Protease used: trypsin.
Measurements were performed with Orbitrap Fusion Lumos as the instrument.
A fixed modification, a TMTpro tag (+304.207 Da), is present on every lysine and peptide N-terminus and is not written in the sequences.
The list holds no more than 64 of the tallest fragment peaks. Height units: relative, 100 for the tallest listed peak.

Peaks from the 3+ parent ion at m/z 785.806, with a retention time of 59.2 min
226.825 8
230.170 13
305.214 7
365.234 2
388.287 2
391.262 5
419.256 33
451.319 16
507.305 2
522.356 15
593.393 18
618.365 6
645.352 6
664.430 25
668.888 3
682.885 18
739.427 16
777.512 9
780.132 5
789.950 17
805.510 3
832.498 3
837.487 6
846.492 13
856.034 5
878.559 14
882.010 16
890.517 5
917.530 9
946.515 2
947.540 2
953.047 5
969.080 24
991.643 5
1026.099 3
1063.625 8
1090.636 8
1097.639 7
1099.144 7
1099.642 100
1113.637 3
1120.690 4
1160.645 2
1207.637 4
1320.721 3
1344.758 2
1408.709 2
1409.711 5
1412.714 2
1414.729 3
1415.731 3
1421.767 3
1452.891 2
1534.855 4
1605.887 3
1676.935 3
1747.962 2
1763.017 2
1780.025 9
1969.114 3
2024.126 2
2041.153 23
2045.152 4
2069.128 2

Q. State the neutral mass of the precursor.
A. 2354.396 Da; that is (m/z − 1.00728) times 3.

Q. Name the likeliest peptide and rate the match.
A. NPQ(deam)TGKEITIAAAK - 0.98

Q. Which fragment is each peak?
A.
  451.319 y_1
  522.356 y_2
  593.393 y_3
  664.430 y_4
  777.512 y_5
  878.559 y_6
  991.643 y_7
  1120.690 y_8
  805.510 y_10^2+
  856.034 y_11^2+
  969.080 y_13^2+
  419.256 b_1
  645.352 b_3
  618.365 b_6^2+
  682.885 b_7^2+
  739.427 b_8^2+
  789.950 b_9^2+
  846.492 b_10^2+
  1763.017 b_11
  882.010 b_11^2+
  917.530 b_12^2+
  953.047 b_13^2+
  837.487 b_10-H2O^2+
  391.262 a_1
  780.132 prec-NH3^3+
  946.515 int PQ(deam)TGKE
  305.214 intact tag